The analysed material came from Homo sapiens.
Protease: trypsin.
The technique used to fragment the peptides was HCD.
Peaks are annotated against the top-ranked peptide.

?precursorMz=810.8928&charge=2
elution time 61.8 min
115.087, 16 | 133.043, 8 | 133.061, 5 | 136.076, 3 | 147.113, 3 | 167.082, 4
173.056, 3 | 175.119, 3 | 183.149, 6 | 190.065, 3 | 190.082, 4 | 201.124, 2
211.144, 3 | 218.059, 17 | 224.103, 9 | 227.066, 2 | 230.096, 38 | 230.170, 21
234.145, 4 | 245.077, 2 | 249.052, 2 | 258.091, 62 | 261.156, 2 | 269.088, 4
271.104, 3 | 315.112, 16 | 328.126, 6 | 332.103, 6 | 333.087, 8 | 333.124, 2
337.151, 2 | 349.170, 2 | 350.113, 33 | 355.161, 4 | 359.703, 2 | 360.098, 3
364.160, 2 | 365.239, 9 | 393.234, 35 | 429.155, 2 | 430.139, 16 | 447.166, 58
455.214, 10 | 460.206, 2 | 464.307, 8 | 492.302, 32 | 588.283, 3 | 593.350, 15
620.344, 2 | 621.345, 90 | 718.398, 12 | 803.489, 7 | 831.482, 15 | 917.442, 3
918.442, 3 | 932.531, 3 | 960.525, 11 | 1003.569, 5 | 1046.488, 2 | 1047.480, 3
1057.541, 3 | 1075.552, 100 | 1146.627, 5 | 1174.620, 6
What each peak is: immonium C(cam) = 133.043, y1 = 133.061, immonium Y = 136.076, y2-NH3 = 173.056, PI-CO internal = 183.149, C(cam)G-CO internal = 190.065, y2 = 190.082, PI internal = 211.144, C(cam)G internal = 218.059, ED-H2O internal = 227.066, PC(cam)-CO internal = 230.096, intact tag = 230.170, ED internal = 245.077, PC(cam) internal = 258.091, PC(cam)G internal = 315.112, y3-H2O = 332.103, y3-NH3 = 333.087, y3 = 350.113, a1 = 365.239, b1 = 393.234, y4-H2O = 429.155, y4-NH3 = 430.139, y4 = 447.166, PIED internal = 455.214, a2 = 464.307, b2 = 492.302, a3 = 593.350, b3 = 621.345, b4 = 718.398, a5 = 803.489, b5 = 831.482, a6 = 932.531, b6 = 960.525, b7-H2O = 1057.541, b7 = 1075.552, a8 = 1146.627, b8 = 1174.620
Peptide: (tmt)-YVEPIEDVPC(cam)GN [0.99]
PTMs: a TMT 6/10/11-plex tag on the N-terminus and carbamidomethylation on C10
Calculated monoisotopic mass: 1619.7704 Da
Mass error: +0.4 ppm
Explained intensity: 87%
Backbone bonds with an ion: 11 of 11
Species: Homo sapiens
Cleavage: one end was not made by the enzyme
Residues the ladder does not order: none